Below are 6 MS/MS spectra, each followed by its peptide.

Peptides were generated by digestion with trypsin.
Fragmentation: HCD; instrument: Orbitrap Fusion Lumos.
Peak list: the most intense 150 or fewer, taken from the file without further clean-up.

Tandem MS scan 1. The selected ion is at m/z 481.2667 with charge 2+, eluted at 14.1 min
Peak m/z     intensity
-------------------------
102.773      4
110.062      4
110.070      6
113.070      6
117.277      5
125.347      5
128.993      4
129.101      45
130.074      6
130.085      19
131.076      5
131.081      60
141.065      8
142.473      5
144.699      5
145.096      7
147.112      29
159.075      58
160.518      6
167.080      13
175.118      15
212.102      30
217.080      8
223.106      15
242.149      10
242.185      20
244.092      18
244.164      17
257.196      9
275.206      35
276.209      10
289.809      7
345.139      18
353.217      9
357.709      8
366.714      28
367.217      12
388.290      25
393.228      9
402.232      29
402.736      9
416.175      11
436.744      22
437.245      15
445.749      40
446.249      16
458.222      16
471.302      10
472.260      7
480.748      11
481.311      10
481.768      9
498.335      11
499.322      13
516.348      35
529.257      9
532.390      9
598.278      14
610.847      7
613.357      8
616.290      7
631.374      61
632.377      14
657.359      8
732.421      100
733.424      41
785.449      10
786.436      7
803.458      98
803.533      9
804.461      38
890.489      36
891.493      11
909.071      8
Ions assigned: 129.101 is y1-H2O, 130.085 is y1-NH3, 131.081 is a2, 141.065 is b2-H2O, 147.112 is y1, 159.075 is b2, 212.102 is b3-H2O, 217.080 is int(TD), 242.149 is int(QL), 242.185 is int(LK), 244.092 is int(DQ), 257.196 is y2-H2O, 275.206 is y2, 276.209 is y2 isotope, 345.139 is int(TDQ), 357.709 is y6-H2O^2+, 366.714 is y6^2+, 367.217 is y6^2+ isotope, 388.290 is y3, 393.228 is y7-H2O^2+, 402.232 is y7^2+, 402.736 is y7^2+ isotope, 416.175 is int(ATDQ), 436.744 is y8-H2O^2+, 437.245 is y8-H2O^2+ isotope, 445.749 is y8^2+, 446.249 is y8^2+ isotope, 458.222 is int(TDQL), 472.260 is precursor-H2O^2+, 498.335 is y4-H2O, 499.322 is y4-NH3, 516.348 is y4, 613.357 is y5-H2O, 631.374 is y5, 632.377 is y5 isotope, 732.421 is y6, 733.424 is y6 isotope, 785.449 is y7-H2O, 786.436 is y7-NH3, 803.458 is y7, 804.461 is y7 isotope, 890.489 is y8, 891.493 is y8 isotope
ID: ASATDQLKK
Confidence: very high
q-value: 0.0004

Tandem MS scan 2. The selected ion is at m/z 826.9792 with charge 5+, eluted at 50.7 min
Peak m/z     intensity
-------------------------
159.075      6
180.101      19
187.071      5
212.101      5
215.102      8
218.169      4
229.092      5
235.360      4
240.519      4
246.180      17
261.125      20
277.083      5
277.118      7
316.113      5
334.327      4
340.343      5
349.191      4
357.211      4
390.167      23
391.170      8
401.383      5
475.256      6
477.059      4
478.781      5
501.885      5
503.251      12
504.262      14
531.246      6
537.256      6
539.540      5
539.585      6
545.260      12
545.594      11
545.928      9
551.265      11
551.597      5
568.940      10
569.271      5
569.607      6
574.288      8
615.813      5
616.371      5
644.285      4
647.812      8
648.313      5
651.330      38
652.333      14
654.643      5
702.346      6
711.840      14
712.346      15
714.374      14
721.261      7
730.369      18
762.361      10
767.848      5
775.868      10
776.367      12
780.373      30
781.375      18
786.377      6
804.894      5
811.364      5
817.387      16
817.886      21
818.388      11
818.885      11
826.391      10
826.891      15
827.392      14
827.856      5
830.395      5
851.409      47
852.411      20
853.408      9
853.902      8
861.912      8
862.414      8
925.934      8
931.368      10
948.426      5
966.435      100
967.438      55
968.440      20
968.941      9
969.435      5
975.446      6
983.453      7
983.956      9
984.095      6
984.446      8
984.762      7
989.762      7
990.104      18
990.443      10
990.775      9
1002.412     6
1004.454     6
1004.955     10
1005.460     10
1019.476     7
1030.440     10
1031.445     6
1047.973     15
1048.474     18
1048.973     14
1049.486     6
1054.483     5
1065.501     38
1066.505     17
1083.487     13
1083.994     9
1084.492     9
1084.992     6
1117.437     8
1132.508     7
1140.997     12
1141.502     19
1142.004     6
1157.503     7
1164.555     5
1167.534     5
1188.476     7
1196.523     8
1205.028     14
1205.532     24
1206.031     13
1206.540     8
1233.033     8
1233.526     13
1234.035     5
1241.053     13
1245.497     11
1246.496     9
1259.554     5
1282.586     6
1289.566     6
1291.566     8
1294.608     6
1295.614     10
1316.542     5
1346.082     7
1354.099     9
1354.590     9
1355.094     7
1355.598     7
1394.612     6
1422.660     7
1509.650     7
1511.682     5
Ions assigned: 159.075 is int(AS), 187.071 is int(AD), 215.102 is int(DV), 229.092 is int(NN), 246.180 is y2, 261.125 is b2, 277.083 is int(M[Oxidation]E), 277.118 is int(EF), 316.113 is int(DAE), 357.211 is y3-H2O, 390.167 is b3, 391.170 is b3 isotope, 475.256 is a4, 503.251 is b4, 504.262 is y4, 574.288 is b5, 647.812 is b11^2+, 648.313 is b11^2+ isotope, 651.330 is y5, 652.333 is y5 isotope, 702.346 is b6, 711.840 is b12^2+, 712.346 is b12^2+ isotope, 762.361 is y6-H2O, 775.868 is b13^2+, 776.367 is b13^2+ isotope, 780.373 is y6, 781.375 is y6 isotope, 817.387 is b14-H2O^2+, 817.886 is b14-NH3^2+, 818.388 is b14-NH3^2+ isotope, 818.885 is b14-NH3^2+ 2nd isotope, 830.395 is b7, 851.409 is y7, 852.411 is y7 isotope, 853.408 is y7 2nd isotope, 861.912 is b15^2+, 862.414 is b15^2+ isotope, 925.934 is b17^2+, 948.426 is y8-H2O, 966.435 is y8, 967.438 is y8 isotope, 968.440 is y8 2nd isotope, 969.435 is y8 3rd isotope, 983.453 is b18^2+, 983.956 is b18^2+ isotope, 989.762 is b28^3+, 990.104 is b28^3+ isotope, 990.443 is b28^3+ 2nd isotope, 990.775 is b28^3+ 3rd isotope, 1004.454 is y18^2+, 1004.955 is y18^2+ isotope, 1005.460 is y18^2+ 2nd isotope, 1047.973 is y19^2+, 1048.474 is y19^2+ isotope, 1048.973 is y19^2+ 2nd isotope, 1065.501 is y9, 1066.505 is y9 isotope, 1083.487 is y20^2+, 1083.994 is y20^2+ isotope, 1084.492 is y20^2+ 2nd isotope, 1084.992 is y20^2+ 3rd isotope, 1140.997 is y21^2+, 1141.502 is y21^2+ isotope, 1142.004 is y21^2+ 2nd isotope, 1196.523 is y23-NH3^2+, 1205.028 is y23^2+, 1205.532 is y23^2+ isotope, 1206.031 is y23^2+ 2nd isotope, 1206.540 is y23^2+ 3rd isotope, 1294.608 is b11, 1346.082 is y26-H2O^2+, 1394.612 is y12, 1422.660 is b12, 1509.650 is y13
ID: LM[Oxidation]EIAQQQHAQQQTAGADASANNAKDDDVVDAEFEEVK
Confidence: very high
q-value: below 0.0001

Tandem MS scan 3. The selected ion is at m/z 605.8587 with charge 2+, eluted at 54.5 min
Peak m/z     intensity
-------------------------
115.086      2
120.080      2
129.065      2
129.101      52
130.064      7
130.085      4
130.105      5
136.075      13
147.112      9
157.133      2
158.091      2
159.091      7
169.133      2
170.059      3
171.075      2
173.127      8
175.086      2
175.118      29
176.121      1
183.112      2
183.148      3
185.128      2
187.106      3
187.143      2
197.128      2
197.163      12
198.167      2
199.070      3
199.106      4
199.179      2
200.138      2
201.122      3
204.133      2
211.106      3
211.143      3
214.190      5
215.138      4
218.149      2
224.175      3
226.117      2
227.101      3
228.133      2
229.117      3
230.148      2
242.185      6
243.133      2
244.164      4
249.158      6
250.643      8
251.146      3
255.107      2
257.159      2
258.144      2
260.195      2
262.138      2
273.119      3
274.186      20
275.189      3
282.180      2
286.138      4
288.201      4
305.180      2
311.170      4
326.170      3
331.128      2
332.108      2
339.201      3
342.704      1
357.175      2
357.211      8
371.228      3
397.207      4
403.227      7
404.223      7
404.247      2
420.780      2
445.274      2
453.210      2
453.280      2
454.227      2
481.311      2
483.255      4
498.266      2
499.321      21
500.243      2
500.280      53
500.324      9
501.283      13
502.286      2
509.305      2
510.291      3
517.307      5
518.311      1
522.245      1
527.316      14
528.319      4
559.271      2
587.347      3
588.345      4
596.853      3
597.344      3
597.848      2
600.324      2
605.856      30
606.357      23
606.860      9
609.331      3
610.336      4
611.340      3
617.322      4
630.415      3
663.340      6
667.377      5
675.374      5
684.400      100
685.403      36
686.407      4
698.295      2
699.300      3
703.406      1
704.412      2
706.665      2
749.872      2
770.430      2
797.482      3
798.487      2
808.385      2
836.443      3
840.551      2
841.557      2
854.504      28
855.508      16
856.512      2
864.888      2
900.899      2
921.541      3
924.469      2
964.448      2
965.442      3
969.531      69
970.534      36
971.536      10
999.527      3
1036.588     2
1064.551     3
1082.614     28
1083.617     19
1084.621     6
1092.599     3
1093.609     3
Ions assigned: 157.133 is int(AL-CO), 158.091 is y1-NH3, 175.118 is y1, 176.121 is y1 isotope, 183.148 is int(IP-CO), 185.128 is int(AL), 201.122 is int(ID-CO), 211.143 is int(IP), 214.190 is a2, 224.175 is b2-H2O, 229.117 is int(ID), 242.185 is b2, 273.119 is y2-NH3, 282.180 is int(IPA), 286.138 is int(IDG), 339.201 is b3-H2O, 342.704 is y6^2+, 357.211 is b3, 397.207 is b4-NH3, 403.227 is y3, 499.321 is a5, 500.324 is a5 isotope, 509.305 is b5-H2O, 510.291 is b5-NH3, 527.316 is b5, 528.319 is b5 isotope, 587.347 is y5, 596.853 is precursor-H2O^2+, 597.344 is precursor-NH3^2+, 597.848 is precursor-NH3^2+ isotope, 605.856 is precursor^2+, 606.357 is precursor^2+ isotope, 606.860 is precursor^2+ 2nd isotope, 667.377 is y6-NH3, 684.400 is y6, 685.403 is y6 isotope, 686.407 is y6 2nd isotope, 797.482 is y7, 798.487 is y7 isotope, 854.504 is y8, 855.508 is y8 isotope, 856.512 is y8 2nd isotope, 969.531 is y9, 970.534 is y9 isotope, 971.536 is y9 2nd isotope, 1036.588 is b10, 1082.614 is y10, 1083.617 is y10 isotope, 1084.621 is y10 2nd isotope
ID: KIDGIPALLDR
Confidence: very high
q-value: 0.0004

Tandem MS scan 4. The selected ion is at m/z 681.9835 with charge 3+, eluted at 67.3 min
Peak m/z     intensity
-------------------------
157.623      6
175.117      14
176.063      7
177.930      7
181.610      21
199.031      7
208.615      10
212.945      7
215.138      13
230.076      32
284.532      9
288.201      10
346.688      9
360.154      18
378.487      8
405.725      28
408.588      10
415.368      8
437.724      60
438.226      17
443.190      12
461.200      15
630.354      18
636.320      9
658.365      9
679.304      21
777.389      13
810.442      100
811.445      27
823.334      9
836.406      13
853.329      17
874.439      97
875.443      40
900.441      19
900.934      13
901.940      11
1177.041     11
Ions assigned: 175.117 is y1, 230.076 is b2, 360.154 is int(PFD), 405.725 is y7-CH4SO^2+, 437.724 is y7^2+, 438.226 is y7^2+ isotope, 461.200 is int(PFDT), 630.354 is y5, 679.304 is int(PFDTFA), 777.389 is y6, 810.442 is y7-CH4SO, 811.445 is y7-CH4SO isotope, 853.329 is b7, 874.439 is y7, 875.443 is y7 isotope
ID: DNYPFDTFAVPM[Oxidation]EQVVR
Confidence: high
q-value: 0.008

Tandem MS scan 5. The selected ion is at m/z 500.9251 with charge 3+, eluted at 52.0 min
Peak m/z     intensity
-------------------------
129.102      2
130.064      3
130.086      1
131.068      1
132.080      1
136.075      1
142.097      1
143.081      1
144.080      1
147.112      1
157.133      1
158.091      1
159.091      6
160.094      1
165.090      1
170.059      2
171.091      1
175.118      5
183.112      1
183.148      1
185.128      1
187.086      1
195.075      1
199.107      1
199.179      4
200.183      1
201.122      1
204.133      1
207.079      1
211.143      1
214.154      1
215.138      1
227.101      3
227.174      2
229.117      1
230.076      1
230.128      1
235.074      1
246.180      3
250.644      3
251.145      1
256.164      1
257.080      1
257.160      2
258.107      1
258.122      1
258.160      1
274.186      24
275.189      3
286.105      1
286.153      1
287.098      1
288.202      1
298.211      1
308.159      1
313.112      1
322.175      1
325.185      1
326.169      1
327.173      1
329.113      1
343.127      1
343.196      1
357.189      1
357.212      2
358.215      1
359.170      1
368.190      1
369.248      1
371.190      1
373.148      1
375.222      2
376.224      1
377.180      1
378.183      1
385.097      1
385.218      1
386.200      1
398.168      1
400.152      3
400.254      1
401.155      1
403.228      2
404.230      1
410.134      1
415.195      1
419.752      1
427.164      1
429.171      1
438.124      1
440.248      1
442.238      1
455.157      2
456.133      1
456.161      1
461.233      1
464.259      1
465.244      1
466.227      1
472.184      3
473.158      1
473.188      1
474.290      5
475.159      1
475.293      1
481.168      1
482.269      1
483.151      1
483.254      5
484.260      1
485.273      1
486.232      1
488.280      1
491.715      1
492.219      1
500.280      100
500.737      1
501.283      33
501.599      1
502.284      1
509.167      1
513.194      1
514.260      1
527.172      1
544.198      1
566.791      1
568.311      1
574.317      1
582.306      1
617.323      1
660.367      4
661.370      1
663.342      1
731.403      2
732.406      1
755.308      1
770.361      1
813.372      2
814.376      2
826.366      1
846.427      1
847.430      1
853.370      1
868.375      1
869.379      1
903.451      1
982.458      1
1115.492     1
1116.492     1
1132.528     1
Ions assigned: 129.102 is y1-H2O, 130.086 is y1-NH3, 147.112 is y1, 159.091 is Imm-W, 160.094 is Imm-W isotope, 199.179 is a2, 200.183 is a2 isotope, 227.174 is b2, 246.180 is y2, 256.164 is int(IAA), 258.107 is int(AAD), 287.098 is int(DNG), 298.211 is b3, 322.175 is y5-NH3^2+, 357.189 is int(AWV), 357.212 is y3-H2O, 358.215 is y3-H2O isotope, 369.248 is b4, 371.190 is int(IAAD), 373.148 is int(DAW), 375.222 is y3, 376.224 is y3 isotope, 415.195 is int(WVE), 474.290 is y4, 475.293 is y4 isotope, 486.232 is int(AWVE), 514.260 is int(WVEV), 660.367 is y5, 661.370 is y5 isotope, 731.403 is y6, 732.406 is y6 isotope, 770.361 is b8, 846.427 is y7, 847.430 is y7 isotope, 903.451 is y8, 1115.492 is y10-NH3, 1116.492 is y10-NH3 isotope, 1132.528 is y10
ID: IIAADNGDAWVEVK
Confidence: very high
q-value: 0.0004

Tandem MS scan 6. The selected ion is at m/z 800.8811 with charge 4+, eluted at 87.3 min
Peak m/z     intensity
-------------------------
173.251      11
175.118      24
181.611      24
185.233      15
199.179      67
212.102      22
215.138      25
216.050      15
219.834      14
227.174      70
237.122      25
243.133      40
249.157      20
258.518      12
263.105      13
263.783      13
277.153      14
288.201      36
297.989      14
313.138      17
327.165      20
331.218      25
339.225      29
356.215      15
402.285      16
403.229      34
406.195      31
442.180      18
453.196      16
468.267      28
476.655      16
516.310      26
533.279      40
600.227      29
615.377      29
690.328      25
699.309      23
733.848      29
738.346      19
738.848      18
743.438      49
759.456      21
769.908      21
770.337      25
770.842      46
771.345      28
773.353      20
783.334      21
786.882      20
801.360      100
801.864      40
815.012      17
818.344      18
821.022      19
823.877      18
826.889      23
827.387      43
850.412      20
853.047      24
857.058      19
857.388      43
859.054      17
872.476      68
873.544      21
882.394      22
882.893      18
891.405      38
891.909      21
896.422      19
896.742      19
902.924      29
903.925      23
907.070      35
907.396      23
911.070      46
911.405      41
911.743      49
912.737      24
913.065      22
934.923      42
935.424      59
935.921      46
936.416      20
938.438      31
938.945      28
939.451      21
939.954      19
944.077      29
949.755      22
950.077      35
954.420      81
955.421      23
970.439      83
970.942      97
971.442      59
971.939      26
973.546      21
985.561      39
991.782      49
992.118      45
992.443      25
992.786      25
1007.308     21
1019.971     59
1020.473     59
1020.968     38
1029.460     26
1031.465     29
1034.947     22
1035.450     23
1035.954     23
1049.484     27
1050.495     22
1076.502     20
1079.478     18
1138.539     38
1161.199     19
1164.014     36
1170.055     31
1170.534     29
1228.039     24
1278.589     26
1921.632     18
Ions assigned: 175.118 is y1, 327.165 is b4-H2O, 331.218 is y2, 690.328 is y12^2+, 738.346 is y13-CH4SO^2+, 738.848 is y13-CH4SO^2+ isotope, 770.337 is y13^2+, 770.842 is y13^2+ isotope, 771.345 is y13^2+ 2nd isotope, 826.889 is y14^2+, 827.387 is y14^2+ isotope, 850.412 is y7, 882.394 is y15-H2O^2+, 882.893 is y15-H2O^2+ isotope, 891.405 is y15^2+, 891.909 is y15^2+ isotope, 902.924 is y16-CH4SO^2+, 934.923 is y16^2+, 935.424 is y16^2+ isotope, 935.921 is y16^2+ 2nd isotope, 936.416 is y16^2+ 3rd isotope, 938.438 is y17-CH4SO^2+, 938.945 is y17-CH4SO^2+ isotope, 939.451 is y17-CH4SO^2+ 2nd isotope, 939.954 is y17-CH4SO^2+ 3rd isotope, 970.439 is y17^2+, 970.942 is y17^2+ isotope, 971.442 is y17^2+ 2nd isotope, 971.939 is y17^2+ 3rd isotope, 1019.971 is y18^2+, 1020.473 is y18^2+ isotope, 1020.968 is y18^2+ 2nd isotope, 1031.465 is b11-H2O, 1049.484 is b11, 1050.495 is b11 isotope, 1278.589 is y11
ID: GTSVFSGQVGELVASELC[Carbamidomethyl]TVVDDGTM[Oxidation]VDRR
Confidence: high
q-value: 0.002